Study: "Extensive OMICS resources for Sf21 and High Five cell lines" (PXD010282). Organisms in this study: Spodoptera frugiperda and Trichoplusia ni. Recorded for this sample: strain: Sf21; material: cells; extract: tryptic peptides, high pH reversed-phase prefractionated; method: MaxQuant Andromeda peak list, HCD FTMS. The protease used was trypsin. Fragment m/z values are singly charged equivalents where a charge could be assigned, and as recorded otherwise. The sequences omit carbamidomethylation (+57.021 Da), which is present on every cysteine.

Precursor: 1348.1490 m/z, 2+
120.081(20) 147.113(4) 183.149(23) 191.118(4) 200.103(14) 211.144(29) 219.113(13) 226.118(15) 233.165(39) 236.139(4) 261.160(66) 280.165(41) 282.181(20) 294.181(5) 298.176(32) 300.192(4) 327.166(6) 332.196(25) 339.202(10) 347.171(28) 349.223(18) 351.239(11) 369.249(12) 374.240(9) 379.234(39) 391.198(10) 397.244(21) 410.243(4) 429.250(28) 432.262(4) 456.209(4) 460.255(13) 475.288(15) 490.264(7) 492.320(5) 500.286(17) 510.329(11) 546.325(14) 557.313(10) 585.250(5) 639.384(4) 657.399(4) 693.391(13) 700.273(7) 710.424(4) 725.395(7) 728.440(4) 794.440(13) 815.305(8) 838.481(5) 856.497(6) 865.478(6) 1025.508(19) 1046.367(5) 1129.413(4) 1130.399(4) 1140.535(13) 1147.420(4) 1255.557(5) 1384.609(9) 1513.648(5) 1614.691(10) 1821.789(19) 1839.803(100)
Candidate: IFAQPLSVPQTEEDDCATFATNLK
Estimated confidence: secure, 99%
PTMs: only the fixed ones | Matched intensity: 78% | Bonds covered: 18 of 23 | Source protein: SFRICE_016836 (SFRICE_016836, A0A2H1VB75) | Position in protein: 193-216 | Protein's organism: Spodoptera frugiperda | Observed mass: 2694.283 Da
Peak annotations:
- 147.113: y1
- 374.240: y3
- 475.288: y4
- 546.325: y5
- 693.391: y6
- 794.440: y7
- 865.478: y8
- 1025.508: y9
- 1140.535: y10
- 1255.557: y11
- 1384.609: y12
- 1513.648: y13
- 1614.691: y14
- 1839.803: y16
- 261.160: b2
- 332.196: b3
- 460.255: b4
- 557.313: b5
- 856.497: b8
- 1821.789: y16-H2O
- 838.481: b8-H2O
- 233.165: a2
- 432.262: a4
- 183.149: int(PL-CO)
- 191.118: int(FA-CO)
- 200.103: int(AQ)
- 211.144: int(PL)
- 219.113: int(FA)
- 226.118: int(QP)
- 280.165: int(PLS-H2O)
- 282.181: int(LSV-H2O)
- 298.176: int(PLS)
- 300.192: int(LSV)
- 327.166: int(PQT)
- 339.202: int(QPL)
- 347.171: int(FAQ)
- 391.198: int(ATFA)
- 397.244: int(PLSV)
- 410.243: int(AQPL)
- 456.209: int(PQTE)
- 585.250: int(PQTEE)
- 700.273: int(PQTEED)
- 120.081: immonium F